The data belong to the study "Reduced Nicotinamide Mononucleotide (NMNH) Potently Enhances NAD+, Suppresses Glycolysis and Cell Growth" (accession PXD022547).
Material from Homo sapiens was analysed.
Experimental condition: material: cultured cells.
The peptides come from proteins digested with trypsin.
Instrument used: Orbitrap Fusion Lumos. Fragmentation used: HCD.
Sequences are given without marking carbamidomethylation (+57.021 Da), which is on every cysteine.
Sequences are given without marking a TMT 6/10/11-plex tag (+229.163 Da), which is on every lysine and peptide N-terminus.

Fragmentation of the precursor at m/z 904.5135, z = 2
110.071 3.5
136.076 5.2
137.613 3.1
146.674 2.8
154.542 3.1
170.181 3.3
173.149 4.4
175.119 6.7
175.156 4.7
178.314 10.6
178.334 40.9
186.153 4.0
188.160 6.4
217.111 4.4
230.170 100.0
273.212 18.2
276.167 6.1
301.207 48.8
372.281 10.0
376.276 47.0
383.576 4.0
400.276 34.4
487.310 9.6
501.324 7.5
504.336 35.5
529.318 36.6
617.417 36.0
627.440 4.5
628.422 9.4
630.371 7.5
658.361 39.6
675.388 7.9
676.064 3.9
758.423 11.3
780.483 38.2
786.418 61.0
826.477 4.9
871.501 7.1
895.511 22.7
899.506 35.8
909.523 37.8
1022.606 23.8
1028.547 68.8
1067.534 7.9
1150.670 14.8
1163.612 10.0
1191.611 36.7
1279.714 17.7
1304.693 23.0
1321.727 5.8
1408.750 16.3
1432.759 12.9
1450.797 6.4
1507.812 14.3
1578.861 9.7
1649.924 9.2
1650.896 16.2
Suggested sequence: AVEEQIEYLQK, very strong
Mods: only the fixed ones | Chemical formula: C76[13C]8H136N16[15N]2O25 | Calculated monoisotopic mass: 1807.0133 Da | Share of listed intensity explained: 81% | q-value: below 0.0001 | Measured neutral mass: 1807.012 Da | Stretches of unproven order: none
Ion assignments:
136.076  imm Y
230.170  whole tag
273.212  a1
301.207  b1
372.281  a2
376.276  y1
400.276  b2
487.310  y2-NH3
501.324  a3
504.336  y2
529.318  b3
617.417  y3
658.361  b4
758.423  a5
780.483  y4
786.418  b5
895.511  prec-H2O++
899.506  b6
909.523  y5
1022.606  y6
1028.547  b7
1150.670  y7
1163.612  a8
1191.611  b8
1279.714  y8
1304.693  b9
1408.750  y9
1432.759  b10
1507.812  y10